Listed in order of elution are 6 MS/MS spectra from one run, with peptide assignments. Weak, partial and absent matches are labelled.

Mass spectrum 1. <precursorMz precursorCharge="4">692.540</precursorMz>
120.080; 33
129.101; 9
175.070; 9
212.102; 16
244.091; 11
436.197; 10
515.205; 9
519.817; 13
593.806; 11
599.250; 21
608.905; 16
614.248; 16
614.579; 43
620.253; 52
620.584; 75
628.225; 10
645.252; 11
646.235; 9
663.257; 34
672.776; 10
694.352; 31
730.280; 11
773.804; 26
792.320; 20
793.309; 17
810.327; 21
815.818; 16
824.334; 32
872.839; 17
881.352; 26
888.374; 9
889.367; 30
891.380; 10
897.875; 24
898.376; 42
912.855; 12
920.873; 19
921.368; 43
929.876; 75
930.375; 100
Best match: SSSASNEFVPNTSDNNNNSNNHNM(ox)R
Confidence: 0.90
Modified residues: oxidation on M24 | Intensity explained: 75% | Cleavages seen: 10 of 24 | From protein: SWI/SNF chromatin-remodeling complex subunit SWI1 (SWI1, P09547) | Protein's organism: Saccharomyces cerevisiae
Peak assignments: 436.20 [y3] | 888.37 [y7] | 672.78 [y11++] | 773.80 [y13++] | 824.33 [y14++] | 881.35 [y15++] | 929.88 [y16++] | 620.25 [y16+++] | 175.07 [b2] | 663.26 [b7] | 810.33 [b8] | 815.82 [y14-NH3++] | 872.84 [y15-NH3++] | 897.88 [y16-CH4SO++] | 920.87 [y16-H2O++] | 921.37 [y16-NH3++] | 244.09 [b3-H2O] | 645.25 [b7-H2O] | 646.24 [b7-NH3] | 792.32 [b8-H2O] | 891.38 [b9-H2O] | 212.10 [PN internal] | 120.08 [imm. F] | 620.58 [y16+++ iso1] | 898.38 [y16-CH4SO++ iso1] | 930.38 [y16++ iso1]

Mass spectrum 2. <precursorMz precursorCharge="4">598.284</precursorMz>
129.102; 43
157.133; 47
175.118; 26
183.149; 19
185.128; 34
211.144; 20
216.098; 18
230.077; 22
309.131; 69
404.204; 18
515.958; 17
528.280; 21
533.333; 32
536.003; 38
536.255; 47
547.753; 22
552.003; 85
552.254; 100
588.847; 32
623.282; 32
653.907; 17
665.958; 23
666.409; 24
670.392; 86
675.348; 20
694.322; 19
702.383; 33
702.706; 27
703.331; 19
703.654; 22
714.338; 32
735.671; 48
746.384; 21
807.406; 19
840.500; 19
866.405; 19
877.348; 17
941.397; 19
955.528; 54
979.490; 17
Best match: LAPLIKEENDMENM(ox)ADEQKR
Confidence: 0.50
Alternative assignments: LAPLIKEENDM(ox)ENMADEQKR, 0.40
Same sequence; the site is what is uncertain.
From protein: Actin-related protein 7 (ARP7, Q12406) | Protein's organism: Saccharomyces cerevisiae
Peak assignments for the first candidate: 175.12 [y1] | 675.35 [y5] | 746.38 [y6] | 665.96 [y16+++] | 703.65 [y17+++] | 552.25 [y18++++] | 185.13 [b2] | 157.13 [a2]

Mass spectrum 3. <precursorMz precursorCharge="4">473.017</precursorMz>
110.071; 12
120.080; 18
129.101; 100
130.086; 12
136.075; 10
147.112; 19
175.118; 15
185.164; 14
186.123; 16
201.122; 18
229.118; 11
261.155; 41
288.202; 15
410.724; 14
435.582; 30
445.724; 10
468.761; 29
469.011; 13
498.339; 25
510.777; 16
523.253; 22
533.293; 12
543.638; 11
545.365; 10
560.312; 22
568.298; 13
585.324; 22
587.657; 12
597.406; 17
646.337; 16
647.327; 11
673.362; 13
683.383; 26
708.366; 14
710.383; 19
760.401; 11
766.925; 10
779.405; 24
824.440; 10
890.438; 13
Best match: KLDIDGKVIQAGKFDNK
Confidence: 0.99
Modified residues: none | Intensity explained: 71% | Cleavages seen: 12 of 16
Peak assignments: 147.11 [y1] | 261.16 [y2] | 523.25 [y4] | 708.37 [y6] | 779.41 [y7] | 510.78 [y9++] | 560.31 [y10++] | 435.58 [y12+++] | 710.38 [y13++] | 766.93 [y14++] | 824.44 [y15++] | 587.66 [y16+++] | 585.32 [b5] | 543.64 [b15+++] | 129.10 [y1-H2O] | 130.09 [y1-NH3] | 890.44 [y8-NH3] | 445.72 [y8-NH3++] | 568.30 [b5-NH3] | 468.76 [precursor-NH3++++] | 186.12 [GK internal] | 201.12 [LD-CO internal] | 229.12 [LD internal] | 120.08 [imm. F] | 469.01 [precursor-NH3++++ iso1]

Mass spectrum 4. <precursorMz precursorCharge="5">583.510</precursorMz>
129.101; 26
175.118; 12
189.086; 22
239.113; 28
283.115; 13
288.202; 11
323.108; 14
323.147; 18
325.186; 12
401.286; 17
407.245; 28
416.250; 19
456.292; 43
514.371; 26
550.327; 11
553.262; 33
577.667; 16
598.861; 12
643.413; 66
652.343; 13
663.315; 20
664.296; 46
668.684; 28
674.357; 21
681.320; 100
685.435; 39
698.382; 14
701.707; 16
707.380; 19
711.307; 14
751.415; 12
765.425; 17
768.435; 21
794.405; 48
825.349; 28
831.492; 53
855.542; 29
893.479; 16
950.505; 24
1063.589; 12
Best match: THTEQNNPPKPQKPVPLNVLQDQYK
Confidence: 0.90
Modified residues: none | Intensity explained: 40% | Cleavages seen: 7 of 24 | From protein: Transcription regulatory protein SNF2 (SNF2, P22082) | Protein's organism: Saccharomyces cerevisiae
Peak assignments: 553.26 [y4] | 681.32 [y5] | 794.41 [y6] | 893.48 [y7] | 239.11 [b2] | 711.31 [b6] | 825.35 [b7] | 674.36 [b18+++] | 129.10 [y1-H2O] | 663.32 [y5-H2O] | 664.30 [y5-NH3] | 698.38 [y12-H2O++] | 325.19 [PLN internal]

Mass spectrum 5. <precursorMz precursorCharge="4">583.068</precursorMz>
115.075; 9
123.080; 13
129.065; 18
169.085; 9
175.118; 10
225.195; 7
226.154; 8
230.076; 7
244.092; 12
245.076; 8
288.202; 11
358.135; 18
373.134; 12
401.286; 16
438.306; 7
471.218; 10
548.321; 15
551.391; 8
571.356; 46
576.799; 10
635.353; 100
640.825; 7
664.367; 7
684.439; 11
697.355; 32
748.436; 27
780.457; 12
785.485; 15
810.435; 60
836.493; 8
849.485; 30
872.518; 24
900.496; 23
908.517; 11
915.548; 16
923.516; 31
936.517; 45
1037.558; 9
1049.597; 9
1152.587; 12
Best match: GAEDPKVLINDQLSTISM(ox)ILR
Confidence: 0.99
Modified residues: oxidation on M18 | Intensity explained: 84% | Cleavages seen: 16 of 20 | From protein: SWI/SNF chromatin-remodeling complex subunit SWI1 (SWI1, P09547) | Protein's organism: Saccharomyces cerevisiae
Peak assignments: 175.12 [y1] | 288.20 [y2] | 401.29 [y3] | 548.32 [y4] | 635.35 [y5] | 748.44 [y6] | 849.49 [y7] | 936.52 [y8] | 1049.60 [y9] | 129.07 [b2] | 373.13 [b4] | 697.36 [b7] | 810.44 [b8] | 923.52 [b9] | 1037.56 [b10] | 1152.59 [b11] | 576.80 [b11++] | 640.83 [b12++] | 571.36 [y5-CH4SO] | 684.44 [y6-CH4SO] | 785.49 [y7-CH4SO] | 872.52 [y8-CH4SO] | 226.15 [PK internal] | 230.08 [ND internal] | 244.09 [DQ internal] | 245.08 [ED internal] | 358.14 [NDQ internal] | 438.31 [PKVL internal] | 471.22 [INDQ internal] | 551.39 [PKVLI internal]

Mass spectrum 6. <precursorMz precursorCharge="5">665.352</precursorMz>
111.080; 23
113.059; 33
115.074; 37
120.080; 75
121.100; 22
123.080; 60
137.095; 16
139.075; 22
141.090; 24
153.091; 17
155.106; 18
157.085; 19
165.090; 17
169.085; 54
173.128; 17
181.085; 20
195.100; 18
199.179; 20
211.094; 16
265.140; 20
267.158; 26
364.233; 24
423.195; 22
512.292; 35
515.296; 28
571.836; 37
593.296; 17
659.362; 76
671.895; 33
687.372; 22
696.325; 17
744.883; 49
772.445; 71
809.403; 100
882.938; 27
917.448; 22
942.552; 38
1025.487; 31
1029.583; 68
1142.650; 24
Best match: ILHSNFLSHPNIDEFSESLLSGILFSLHR
Confidence: 0.90
Modified residues: none | Intensity explained: 57% | Cleavages seen: 12 of 28 | From protein: Serine/threonine-protein kinase MEC1 (MEC1, P38111) | Protein's organism: Saccharomyces cerevisiae
Peak assignments: 512.29 [y4] | 659.36 [y5] | 772.45 [y6] | 942.55 [y8] | 1029.58 [y9] | 515.30 [y9++] | 571.84 [y10++] | 671.90 [y12++] | 364.23 [b3] | 687.37 [b12++] | 744.88 [b13++] | 809.40 [b14++] | 882.94 [b15++] | 917.45 [b16-H2O++] | 1025.49 [b18-H2O++] | 199.18 [a2] | 120.08 [imm. F]

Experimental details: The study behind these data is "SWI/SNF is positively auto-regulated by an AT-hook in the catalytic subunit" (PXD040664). Species sampled: Saccharomyces cerevisiae. Sample conditions: material: purified SWI/SNF complex bound to nucleosomes; treatment: BS3 crosslinking; dose: 115 uM BS3; time: 2 h crosslinking. Protease for the digest: trypsin. Spectra from LTQ Orbitrap Elite, fragmentation method HCD.